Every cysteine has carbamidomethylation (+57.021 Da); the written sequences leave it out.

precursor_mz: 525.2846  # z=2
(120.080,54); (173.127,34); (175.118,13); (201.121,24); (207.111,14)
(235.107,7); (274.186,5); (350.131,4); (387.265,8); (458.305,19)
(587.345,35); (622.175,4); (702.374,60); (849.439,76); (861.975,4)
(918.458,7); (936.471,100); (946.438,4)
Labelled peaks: 120.080 -> imm. F; 173.127 -> a2; 175.118 -> y1; 201.121 -> b2; 207.111 -> int. SF-CO; 235.107 -> int. SF; 274.186 -> y2; 350.131 -> int. SFD; 387.265 -> y3; 458.305 -> y4; 587.345 -> y5; 702.374 -> y6; 849.439 -> y7; 918.458 -> y8-H2O; 936.471 -> y8
Proposed peptide: ISFDEAIVR (prob. 0.99)
Mods: none | Elemental formula: C47H76N12O15 | Calculated monoisotopic mass: 1048.5553 Da | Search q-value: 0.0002 | Measured neutral mass: 1048.555 Da | Order not fixed by the main ion series: none

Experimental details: Digestion: trypsin. The spectra come from Orbitrap Exploris 480, and fragmentation was by HCD.